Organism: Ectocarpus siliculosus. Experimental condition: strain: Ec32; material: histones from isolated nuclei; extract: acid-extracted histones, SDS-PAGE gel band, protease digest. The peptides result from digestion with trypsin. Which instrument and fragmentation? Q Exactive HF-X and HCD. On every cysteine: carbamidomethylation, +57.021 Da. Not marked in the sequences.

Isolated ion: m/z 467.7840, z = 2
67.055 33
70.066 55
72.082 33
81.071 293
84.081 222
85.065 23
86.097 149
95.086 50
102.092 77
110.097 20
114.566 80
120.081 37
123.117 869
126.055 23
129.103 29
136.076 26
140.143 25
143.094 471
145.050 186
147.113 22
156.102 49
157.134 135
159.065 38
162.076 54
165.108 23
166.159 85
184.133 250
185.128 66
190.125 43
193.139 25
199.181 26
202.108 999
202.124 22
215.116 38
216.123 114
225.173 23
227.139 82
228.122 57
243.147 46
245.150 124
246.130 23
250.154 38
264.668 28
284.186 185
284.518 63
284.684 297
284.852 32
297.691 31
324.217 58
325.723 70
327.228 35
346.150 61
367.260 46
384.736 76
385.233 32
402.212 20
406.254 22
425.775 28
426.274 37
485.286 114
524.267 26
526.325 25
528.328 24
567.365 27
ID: ALLITFEK, probability 90%
Modified residues: none
Formula: C45H75N9O12
Calculated monoisotopic mass: 933.5535 Da
Mass error: -0.1 ppm
Matched intensity: 11%
Cleavages seen: 3 of 7
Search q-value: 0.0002
Protein's organism: Ectocarpus siliculosus
Measured neutral mass: 933.553 Da
Matched peaks: 84.08 = K-NH3 immonium, 86.10 = L/I immonium, 120.08 = F immonium, 129.10 = y1-H2O, 147.11 = y1, 157.13 = a2, 185.13 = b2, 524.27 = y4